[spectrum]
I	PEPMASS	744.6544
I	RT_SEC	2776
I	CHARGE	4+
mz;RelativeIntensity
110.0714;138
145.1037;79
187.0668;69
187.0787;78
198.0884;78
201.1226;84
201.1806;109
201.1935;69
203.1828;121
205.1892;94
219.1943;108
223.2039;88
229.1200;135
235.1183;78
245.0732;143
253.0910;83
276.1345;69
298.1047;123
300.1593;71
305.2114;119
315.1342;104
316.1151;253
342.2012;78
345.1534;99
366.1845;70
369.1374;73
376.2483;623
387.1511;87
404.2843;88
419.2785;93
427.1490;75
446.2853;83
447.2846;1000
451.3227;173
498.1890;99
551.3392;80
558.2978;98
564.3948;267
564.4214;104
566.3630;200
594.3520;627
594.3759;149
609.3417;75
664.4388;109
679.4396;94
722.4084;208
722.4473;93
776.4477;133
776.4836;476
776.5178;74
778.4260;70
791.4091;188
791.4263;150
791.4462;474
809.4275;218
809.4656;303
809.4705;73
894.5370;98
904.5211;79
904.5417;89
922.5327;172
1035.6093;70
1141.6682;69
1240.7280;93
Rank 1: (+304.21)-AAFQSLLDAQADEAVLDHPDLK(+304.21) - firm, 99%
Theoretical neutral mass: 2974.5861 Da
Matched intensity: 57%
Cleavages seen: 13 of 21
From protein: COMM domain-containing protein 3 (NFE2L3, A0ABI7YEE0)
Position in protein: 167-188
Taxon: Felis catus
Fragment annotation: 110.0714 [immonium H]; 201.1226 [int SL]; 229.1200 [int LD]; 235.1183 [int HP]; 276.1345 [int FQ]; 298.1047 [int ADE-H2O]; 305.2114 [whole tag]; 316.1151 [int ADE]; 342.2012 [int LLD]; 376.2483 [b1]; 387.1511 [int ADEA]; 447.2846 [b2]; 451.3227 [y1]; 564.3948 [y2]; 566.3630 [a3]; 594.3520 [b3]; 679.4396 [y3]; 722.4084 [b4]; 776.4836 [y4]; 778.4260 [y11^2+]; 791.4263 [b5-H2O]; 894.5370 [a6]; 904.5211 [b6-H2O]; 922.5327 [b6]; 1035.6093 [b7]; 1141.6682 [y7]; 1240.7280 [y8]

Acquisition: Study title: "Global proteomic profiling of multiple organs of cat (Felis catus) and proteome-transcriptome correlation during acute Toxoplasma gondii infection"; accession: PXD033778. Species: Felis catus. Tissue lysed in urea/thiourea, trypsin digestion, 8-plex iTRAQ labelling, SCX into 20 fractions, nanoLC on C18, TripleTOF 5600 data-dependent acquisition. The sample: time: 7 days post-infection. Enzyme: trypsin. Acquired on TripleTOF 5600.